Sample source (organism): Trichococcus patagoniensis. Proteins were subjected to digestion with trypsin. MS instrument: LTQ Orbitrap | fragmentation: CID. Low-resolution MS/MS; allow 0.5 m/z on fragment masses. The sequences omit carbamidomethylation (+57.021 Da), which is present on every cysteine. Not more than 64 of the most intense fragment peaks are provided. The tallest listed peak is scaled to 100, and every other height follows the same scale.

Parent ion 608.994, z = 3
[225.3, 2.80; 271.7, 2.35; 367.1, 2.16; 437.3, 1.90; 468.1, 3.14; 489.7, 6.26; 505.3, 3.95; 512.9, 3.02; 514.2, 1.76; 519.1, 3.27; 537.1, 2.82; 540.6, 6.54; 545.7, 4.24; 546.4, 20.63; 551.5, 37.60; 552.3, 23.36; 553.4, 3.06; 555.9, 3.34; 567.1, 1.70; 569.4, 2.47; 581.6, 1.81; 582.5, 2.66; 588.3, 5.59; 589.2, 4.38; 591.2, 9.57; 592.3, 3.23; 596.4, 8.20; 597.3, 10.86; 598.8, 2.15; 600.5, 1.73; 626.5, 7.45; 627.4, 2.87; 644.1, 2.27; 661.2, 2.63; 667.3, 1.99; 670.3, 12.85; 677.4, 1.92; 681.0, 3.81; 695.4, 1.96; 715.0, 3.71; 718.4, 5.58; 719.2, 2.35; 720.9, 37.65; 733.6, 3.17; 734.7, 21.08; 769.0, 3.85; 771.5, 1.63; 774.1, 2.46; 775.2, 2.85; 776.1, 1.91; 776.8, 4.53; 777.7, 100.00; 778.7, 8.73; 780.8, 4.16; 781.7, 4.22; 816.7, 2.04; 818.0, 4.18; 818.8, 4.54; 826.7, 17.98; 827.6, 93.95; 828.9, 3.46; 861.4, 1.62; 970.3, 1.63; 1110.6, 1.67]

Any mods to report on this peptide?
No modifications to list.

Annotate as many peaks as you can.
y14++: 777.7
y15++: 827.6
y13++: 720.9
y15-H2O+++: 546.4
y12++: 670.3
y10++: 591.2
y9++: 555.9
b4-H2O: 367.1
y9: 1110.6

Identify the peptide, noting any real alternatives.
1) GITITSAATTAQWKGYR	0.99

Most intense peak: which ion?
For m/z 777.7, the assignment is y14++: the last 14 residues (ITSAATTAQWKGYR), charge 2+.